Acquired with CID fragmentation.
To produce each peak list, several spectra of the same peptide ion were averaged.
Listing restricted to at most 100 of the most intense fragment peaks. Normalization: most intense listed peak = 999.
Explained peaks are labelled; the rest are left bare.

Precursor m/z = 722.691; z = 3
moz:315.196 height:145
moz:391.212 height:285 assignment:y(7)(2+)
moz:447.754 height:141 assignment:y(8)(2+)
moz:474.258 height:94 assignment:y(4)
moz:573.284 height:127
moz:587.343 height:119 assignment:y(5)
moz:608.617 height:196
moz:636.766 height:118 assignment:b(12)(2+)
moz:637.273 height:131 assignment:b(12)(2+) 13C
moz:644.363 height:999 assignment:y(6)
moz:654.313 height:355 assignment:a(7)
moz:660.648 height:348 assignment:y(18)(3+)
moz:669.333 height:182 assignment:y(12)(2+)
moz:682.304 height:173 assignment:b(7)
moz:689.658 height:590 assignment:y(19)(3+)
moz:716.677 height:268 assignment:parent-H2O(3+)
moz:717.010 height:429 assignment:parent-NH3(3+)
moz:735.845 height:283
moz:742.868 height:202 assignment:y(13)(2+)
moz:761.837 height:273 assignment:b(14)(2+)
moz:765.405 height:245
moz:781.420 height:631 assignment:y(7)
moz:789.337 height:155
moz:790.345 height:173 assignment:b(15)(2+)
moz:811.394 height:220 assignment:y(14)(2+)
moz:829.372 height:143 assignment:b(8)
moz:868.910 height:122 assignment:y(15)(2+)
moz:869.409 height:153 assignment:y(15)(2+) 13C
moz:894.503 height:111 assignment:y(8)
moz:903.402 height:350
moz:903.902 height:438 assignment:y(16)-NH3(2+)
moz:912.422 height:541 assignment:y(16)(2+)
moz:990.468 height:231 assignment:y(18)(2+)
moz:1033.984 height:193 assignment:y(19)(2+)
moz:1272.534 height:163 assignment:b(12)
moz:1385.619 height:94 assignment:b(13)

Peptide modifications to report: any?
No, nothing to report.

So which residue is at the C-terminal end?
Arginine, symbol R.

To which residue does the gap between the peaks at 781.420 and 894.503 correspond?
The match is leucine or isoleucine (L/I): gap 113.083, residue mass 113.084.

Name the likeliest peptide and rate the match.
VSGVSDHFAQDEIHGLELGR (99%)